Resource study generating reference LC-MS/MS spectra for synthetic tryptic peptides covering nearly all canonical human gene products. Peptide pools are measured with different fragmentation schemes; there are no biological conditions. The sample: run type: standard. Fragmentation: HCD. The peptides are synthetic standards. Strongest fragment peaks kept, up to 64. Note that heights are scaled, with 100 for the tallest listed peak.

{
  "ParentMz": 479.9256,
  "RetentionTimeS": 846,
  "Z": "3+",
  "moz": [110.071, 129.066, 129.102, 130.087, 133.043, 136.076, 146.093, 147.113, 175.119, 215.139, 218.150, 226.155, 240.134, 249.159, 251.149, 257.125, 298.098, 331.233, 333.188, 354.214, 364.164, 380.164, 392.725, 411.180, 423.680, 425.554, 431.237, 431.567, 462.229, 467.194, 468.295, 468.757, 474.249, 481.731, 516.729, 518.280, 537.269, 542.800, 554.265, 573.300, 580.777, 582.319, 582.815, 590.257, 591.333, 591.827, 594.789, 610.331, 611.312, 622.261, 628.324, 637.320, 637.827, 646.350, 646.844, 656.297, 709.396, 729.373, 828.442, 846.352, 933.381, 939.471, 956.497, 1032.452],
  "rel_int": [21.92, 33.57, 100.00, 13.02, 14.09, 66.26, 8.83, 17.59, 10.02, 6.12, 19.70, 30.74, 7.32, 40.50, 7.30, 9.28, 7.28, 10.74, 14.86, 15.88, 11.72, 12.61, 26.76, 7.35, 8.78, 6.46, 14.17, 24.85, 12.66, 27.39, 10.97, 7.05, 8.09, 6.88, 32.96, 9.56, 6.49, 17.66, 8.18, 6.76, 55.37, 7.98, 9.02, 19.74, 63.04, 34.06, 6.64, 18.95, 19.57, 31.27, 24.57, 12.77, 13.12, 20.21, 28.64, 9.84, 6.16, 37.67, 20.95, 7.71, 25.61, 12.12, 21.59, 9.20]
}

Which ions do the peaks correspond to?
129.10 (y1-H2O) | 729.37 (y6) | 129.07 (b2) | 646.84 (y11-NH3(2+)) | 628.32 (y5) | 110.07 (imm(H)) | 956.50 (y8) | 828.44 (y7) | 646.35 (y11-H2O(2+)) | 218.15 (y2) | 610.33 (b6) | 542.80 (y9(2+)) | 147.11 (y1) | 354.21 (QPK internal) | 133.04 (imm(C(cam))) | 130.09 (y1-NH3) | 939.47 (y8-NH3) | 468.30 (y4) | 331.23 (y3) | 257.13 (b3) | 582.82 (y10-NH3(2+)) | 474.25 (precursor-NH3(3+)) | 582.32 (y10-H2O(2+)) | 411.18 (C(cam)HL internal) | 709.40 (b7)

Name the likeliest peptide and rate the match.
{"GAQPKQVTC(cam)HLAK": "99%"}